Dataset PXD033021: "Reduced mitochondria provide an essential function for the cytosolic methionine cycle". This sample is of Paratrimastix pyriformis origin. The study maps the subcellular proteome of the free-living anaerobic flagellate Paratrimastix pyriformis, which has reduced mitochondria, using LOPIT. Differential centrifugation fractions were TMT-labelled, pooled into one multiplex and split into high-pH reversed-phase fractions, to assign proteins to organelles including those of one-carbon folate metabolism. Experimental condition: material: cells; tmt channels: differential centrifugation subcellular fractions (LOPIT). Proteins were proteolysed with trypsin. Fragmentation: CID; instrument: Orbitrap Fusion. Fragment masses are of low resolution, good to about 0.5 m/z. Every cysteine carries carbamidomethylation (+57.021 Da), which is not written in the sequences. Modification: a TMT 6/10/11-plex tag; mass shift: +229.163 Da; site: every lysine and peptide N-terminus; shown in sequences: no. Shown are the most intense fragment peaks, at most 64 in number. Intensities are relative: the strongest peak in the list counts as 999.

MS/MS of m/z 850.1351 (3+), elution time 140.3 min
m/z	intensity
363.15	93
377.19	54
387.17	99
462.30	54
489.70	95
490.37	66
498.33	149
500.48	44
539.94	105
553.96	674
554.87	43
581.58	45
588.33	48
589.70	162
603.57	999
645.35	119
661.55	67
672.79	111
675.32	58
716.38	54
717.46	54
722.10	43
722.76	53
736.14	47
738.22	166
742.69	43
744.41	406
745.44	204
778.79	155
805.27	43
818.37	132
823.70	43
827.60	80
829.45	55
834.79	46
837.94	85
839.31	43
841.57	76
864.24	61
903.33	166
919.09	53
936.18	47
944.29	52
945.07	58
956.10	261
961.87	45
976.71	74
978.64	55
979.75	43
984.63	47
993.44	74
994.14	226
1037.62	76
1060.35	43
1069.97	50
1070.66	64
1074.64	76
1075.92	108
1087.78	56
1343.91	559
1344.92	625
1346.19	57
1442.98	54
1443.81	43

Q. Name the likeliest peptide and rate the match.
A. GVMAGVPHQVPGDLANDILFLR (confidence 99%)

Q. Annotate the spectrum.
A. b10 2+ 603.57; b9 2+ 553.96; y12 1343.91; b6 744.41; b6 iso1 745.44; b13 2+ 738.22; y16 2+ 903.33; b5 645.35; y12 2+ 672.79; b8 2+ 489.70; b7 841.57; y9 1074.64; y5 661.55; b8 978.64; y13 1442.98; b4 588.33; y13 iso1 1443.81; b8 iso1 979.75

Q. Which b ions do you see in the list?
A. b4, b5, b6, b7, b8, b9, b10 and b13.

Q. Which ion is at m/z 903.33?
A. Ion: y16 2+. m/z: 903.33. Corresponds to the last 16 residues (PHQVPGDLANDILFLR), charge 2+.

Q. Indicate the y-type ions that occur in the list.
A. y5, y9, y12, y13 and y16.